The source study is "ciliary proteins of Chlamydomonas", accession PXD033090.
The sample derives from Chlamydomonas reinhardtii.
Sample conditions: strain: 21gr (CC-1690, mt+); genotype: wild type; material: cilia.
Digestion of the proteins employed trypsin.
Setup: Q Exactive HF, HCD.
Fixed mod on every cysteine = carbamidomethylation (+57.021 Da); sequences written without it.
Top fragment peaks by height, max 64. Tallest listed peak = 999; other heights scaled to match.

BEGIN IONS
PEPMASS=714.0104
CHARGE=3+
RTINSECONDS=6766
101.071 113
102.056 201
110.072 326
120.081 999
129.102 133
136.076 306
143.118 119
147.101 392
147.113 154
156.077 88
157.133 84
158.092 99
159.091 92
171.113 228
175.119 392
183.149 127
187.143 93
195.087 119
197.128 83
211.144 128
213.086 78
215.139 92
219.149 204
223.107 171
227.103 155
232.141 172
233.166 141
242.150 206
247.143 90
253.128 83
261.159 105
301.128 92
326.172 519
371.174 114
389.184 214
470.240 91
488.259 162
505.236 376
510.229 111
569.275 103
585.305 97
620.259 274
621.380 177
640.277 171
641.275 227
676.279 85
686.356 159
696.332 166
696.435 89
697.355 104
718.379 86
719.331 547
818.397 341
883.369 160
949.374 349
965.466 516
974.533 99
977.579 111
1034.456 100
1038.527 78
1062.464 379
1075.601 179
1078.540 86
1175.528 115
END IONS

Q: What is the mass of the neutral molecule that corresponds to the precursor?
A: The m/z less the proton mass (1.00728), all multiplied by 3, is 2139.009 Da.

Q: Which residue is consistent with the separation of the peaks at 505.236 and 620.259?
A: The gap amounts to 115.023; the matching residue is aspartate (D) at residue mass 115.027.

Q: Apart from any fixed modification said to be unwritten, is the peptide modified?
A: No, there is none to report.

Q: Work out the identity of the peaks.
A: 175.119 (y1+); 505.236 (y4+); 620.259 (y5+); 719.331 (y6+); 818.397 (y7+); 965.466 (y8+); 1078.540 (y9+); 301.128 (b2+); 676.279 (b5+); 949.374 (b8+); 1062.464 (b9+); 1175.528 (b10+); 158.092 (y1-NH3+); 143.118 (int(GL-CO)); 171.113 (int(GL)); 219.149 (int(FV-CO)); 233.166 (int(IF-CO)); 247.143 (int(FV)); 261.159 (int(IF)); 101.071 (imm Q); 110.072 (imm H); 120.081 (imm F); 136.076 (imm Y)

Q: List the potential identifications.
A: HYFNNTDGLIFVVDSQDR
Match confidence: 0.99

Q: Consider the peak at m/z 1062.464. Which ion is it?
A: m/z 1062.464 is b9+: the first 9 residues (HYFNNTDGL), charge 1+.